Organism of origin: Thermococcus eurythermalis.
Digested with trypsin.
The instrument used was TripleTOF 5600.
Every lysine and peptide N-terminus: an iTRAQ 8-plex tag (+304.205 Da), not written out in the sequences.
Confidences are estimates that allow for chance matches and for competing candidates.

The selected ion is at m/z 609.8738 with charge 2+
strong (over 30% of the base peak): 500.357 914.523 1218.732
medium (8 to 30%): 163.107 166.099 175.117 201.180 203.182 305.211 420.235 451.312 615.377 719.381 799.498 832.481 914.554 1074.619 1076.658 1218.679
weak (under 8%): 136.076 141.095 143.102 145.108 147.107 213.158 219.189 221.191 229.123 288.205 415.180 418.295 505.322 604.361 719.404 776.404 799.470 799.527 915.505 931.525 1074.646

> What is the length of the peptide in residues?
8 residues in total.

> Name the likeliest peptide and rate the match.
DLADIVIR 0.90

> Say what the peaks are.
y1 at 175.117, y2 at 288.205, tag ion at 305.211, b1 at 420.235, y4 at 500.357, a2 at 505.322, b3 at 604.361, y5 at 615.377, b4 at 719.381, y7 at 799.498, b5 at 832.481, b6 at 931.525, precursor at 1218.732

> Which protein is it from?
acetate--CoA ligase (ADP-forming) (TEU_10115, A0A097QW02), residues 396 to 403.

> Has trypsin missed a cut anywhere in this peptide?
None were missed.